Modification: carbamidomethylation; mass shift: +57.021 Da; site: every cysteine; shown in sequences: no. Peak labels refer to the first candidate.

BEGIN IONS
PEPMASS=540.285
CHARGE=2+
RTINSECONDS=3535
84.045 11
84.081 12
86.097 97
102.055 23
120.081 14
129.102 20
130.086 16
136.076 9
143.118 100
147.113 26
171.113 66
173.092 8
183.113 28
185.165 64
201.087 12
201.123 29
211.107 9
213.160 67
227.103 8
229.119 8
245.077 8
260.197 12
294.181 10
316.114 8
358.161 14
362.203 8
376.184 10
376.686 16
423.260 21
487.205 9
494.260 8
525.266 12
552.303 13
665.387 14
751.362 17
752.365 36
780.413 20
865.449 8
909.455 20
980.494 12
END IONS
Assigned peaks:
ion	m/z
a2	143.118
Imm-L/I	86.097
b2	171.113
internal-DI-28	201.123
y1	147.113
Imm-E	102.055
y3	423.260
y7	909.455
y6	780.413
y1-18	129.102
y1-17	130.086
y5	665.387
internal-EDI	358.161
y4	552.303
internal-AE	201.087
y8	980.494
Imm-K-17	84.081
y2	260.197
Imm-E-18	84.045
Imm-Y	136.076
internal-EDIE	487.205
internal-DI	229.119
internal-ED	245.077
internal-AED	316.114
internal-AE-28	173.092
Putative peptide: VAEDIEYLK
Match confidence: 99%
Lower-ranked matches: none
Elemental formula: C49H78N10O17
Intensity explained: 65%
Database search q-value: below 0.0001
Species: Dicentrarchus labrax
Observed mass: 1078.555 Da
Order taken from the database: none

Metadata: Organism of origin: Dicentrarchus labrax. Enzyme: trypsin. The instrument used was Q Exactive.